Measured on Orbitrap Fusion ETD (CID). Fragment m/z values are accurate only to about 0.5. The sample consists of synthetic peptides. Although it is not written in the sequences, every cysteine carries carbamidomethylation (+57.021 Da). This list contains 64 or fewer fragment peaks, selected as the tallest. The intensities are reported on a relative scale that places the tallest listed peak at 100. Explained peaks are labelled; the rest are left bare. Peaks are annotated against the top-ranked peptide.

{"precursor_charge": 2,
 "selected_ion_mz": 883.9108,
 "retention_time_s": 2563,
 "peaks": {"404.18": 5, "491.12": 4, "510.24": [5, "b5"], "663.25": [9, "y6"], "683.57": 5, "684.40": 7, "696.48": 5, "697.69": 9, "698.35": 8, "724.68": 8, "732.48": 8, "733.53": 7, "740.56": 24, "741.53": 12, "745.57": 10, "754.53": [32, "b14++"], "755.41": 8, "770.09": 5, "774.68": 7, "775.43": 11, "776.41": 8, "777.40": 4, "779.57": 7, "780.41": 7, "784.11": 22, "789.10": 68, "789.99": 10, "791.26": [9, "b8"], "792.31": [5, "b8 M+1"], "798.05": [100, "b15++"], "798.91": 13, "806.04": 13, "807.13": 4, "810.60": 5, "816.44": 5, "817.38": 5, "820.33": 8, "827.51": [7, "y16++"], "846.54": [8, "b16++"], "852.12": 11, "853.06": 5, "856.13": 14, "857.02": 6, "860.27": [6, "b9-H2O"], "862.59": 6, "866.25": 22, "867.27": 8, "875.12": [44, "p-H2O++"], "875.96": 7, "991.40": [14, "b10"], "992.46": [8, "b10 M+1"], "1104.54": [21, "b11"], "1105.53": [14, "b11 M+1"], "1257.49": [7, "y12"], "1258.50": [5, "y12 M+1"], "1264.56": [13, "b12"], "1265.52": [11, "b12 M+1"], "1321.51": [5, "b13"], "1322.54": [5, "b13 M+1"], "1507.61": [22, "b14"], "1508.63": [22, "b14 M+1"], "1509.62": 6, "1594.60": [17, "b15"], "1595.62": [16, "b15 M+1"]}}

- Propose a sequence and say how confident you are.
  LPSPDSGHSLLCGWSPG - 0.99

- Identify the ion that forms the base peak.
  That's b15++ at m/z 798.05, in other words the first 15 residues (LPSPDSGHSLLCGWS), charge 2+.